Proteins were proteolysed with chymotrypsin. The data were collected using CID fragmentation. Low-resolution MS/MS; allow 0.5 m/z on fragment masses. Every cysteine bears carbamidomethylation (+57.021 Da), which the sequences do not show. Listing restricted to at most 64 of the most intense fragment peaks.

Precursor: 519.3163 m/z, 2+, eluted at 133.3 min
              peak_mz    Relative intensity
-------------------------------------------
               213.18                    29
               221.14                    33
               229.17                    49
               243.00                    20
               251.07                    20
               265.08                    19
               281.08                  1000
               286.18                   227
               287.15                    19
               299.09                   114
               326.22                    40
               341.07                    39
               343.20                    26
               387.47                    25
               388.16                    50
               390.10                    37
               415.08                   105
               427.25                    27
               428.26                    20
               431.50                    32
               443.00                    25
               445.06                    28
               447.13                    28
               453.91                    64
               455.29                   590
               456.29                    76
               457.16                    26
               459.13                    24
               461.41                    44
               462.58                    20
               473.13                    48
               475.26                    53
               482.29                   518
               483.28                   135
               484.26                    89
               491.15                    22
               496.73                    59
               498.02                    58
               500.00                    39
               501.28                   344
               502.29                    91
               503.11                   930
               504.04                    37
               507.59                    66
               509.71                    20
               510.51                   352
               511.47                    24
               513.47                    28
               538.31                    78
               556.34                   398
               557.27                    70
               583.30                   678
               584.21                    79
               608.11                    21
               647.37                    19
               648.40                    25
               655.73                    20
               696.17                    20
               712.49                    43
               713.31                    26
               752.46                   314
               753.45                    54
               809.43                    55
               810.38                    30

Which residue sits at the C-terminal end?
Leucine or isoleucine (L/I).

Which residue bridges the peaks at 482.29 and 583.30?
Gap of 101.01 observed, consistent with residue mass 101.05 for threonine (T).

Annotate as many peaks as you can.
229.17  y2+
286.18  y3+
482.29  y5+
583.30  y6+
213.18  b2+
326.22  b3+
455.29  b4+
556.34  b5+
752.46  b7+
809.43  b8+
538.31  b5-H2O+
427.25  a4+
510.51  precursor-H2O++
456.29  b4+ isotope
483.28  y5+ isotope
557.27  b5+ isotope
584.21  y6+ isotope
753.45  b7+ isotope
810.38  b8+ isotope

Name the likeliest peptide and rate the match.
{"LVLETPVGPL": "confident, 99%"}

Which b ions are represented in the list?
b2, b3, b4, b5, b7 and b8.